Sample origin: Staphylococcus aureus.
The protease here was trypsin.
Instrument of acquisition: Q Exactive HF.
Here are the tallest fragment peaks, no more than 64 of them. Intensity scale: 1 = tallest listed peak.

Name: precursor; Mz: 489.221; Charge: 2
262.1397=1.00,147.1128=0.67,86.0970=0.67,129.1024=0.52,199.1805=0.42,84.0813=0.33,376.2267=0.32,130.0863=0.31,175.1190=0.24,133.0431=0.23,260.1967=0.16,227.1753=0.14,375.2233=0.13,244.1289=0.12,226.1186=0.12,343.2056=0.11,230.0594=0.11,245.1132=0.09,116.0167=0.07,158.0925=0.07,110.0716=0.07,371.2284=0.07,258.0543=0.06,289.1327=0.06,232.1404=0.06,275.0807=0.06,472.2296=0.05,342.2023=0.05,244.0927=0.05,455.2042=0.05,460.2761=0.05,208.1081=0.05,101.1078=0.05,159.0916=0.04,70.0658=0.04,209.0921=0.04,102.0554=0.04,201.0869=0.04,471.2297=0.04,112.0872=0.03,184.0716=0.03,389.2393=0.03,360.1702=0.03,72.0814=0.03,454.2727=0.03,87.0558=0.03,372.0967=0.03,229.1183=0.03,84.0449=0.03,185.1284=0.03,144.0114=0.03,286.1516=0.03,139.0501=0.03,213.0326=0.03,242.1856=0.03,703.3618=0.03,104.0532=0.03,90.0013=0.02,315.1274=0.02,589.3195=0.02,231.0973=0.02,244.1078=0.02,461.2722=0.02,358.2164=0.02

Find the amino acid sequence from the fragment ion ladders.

Precursor (2+) at m/z 489.221: neutral mass 976.427 Da.

The y series goes from the C-terminus, and its starting value is water plus a proton (19.018):
y1 147.1128: +128.0950 = K
y2 260.1967: +113.0839 = L/I
y3 389.2393: +129.0426 = E
y4 460.2761: +71.0368 = A
y5 589.3195: +129.0434 = E
y6 703.3618: +114.0423 = N
How far from the last y ion to MH+? 274.07 = a mass that would fit C(+57.02) + N

From these steps alone: <274.07>NEAELK. Any L could be I.

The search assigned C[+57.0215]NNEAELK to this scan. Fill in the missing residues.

274.07: C[+57.0215]N, 274.074 by calculation
Total: 976.428 Da calculated, 976.427 Da from the precursor.

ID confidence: almost certain, 99%
Ion assignments:
  147.1128 y1
  260.1967 y2
  389.2393 y3
  460.2761 y4
  589.3195 y5
  703.3618 y6
  275.0807 b2
  129.1024 y1-H2O
  130.0863 y1-NH3
  242.1856 y2-H2O
  371.2284 y3-H2O
  258.0543 b2-NH3
  372.0967 b3-NH3
  133.0431 a1
  315.1274 int. NEA
  84.0449 Imm-E-H2O
  84.0813 Imm-K-NH3
  86.0970 Imm-L/I
  87.0558 Imm-N
  101.1078 Imm-K
  102.0554 Imm-E